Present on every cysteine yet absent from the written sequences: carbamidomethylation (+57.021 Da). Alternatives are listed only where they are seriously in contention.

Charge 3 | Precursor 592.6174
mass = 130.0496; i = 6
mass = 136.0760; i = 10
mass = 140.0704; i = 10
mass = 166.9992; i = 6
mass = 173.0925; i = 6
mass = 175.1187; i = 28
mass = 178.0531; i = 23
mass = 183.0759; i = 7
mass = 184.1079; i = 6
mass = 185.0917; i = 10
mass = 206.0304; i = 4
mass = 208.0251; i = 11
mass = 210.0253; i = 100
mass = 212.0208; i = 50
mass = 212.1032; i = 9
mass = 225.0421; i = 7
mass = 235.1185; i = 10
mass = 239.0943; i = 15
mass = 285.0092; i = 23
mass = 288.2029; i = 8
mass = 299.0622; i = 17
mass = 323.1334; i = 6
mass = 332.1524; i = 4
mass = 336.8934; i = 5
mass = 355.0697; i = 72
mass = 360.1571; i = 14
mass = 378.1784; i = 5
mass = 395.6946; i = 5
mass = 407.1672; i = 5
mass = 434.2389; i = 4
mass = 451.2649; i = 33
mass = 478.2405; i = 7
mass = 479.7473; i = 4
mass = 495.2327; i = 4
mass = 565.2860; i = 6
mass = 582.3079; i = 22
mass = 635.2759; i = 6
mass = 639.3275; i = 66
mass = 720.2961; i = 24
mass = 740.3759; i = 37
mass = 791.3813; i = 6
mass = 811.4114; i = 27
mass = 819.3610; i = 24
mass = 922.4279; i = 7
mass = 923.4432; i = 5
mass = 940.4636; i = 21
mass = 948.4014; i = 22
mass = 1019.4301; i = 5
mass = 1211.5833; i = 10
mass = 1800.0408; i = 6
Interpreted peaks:
  136.0760 Y immonium
  173.0925 AT internal
  175.1187 y1
  212.1032 b2-H2O
  235.1185 PH internal
  288.2029 y2
  360.1571 b7-H2O^2
  407.1672 PHDG internal
  434.2389 y3-NH3
  451.2649 y3
  565.2860 y4-NH3
  582.3079 y4
  635.2759 PHDGVE internal
  639.3275 y5
  720.2961 b7-NH3
  740.3759 y6
  811.4114 y7
  819.3610 b8-NH3
  940.4636 y8
  948.4014 b9-NH3
  1211.5833 y11
What it could be:
1. QTTPHDGVEATGMYIR | near certain, 99%
Modifications: none | Chemical formula: C75H118N22O26S | Calculated mass: 1774.8308 Da | Precursor mass error: -0.3 ppm | Matched intensity: 47% | Backbone bonds with an ion: 9 of 15 | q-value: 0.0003 | Order not shown by the fragments: Q1-H5, D6-V8

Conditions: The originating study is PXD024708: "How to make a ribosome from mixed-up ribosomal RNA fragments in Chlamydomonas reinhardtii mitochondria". The sample comes from Chlamydomonas reinhardtii. Cleaved with trypsin. The mass spectrometer used for acquisition was Q Exactive.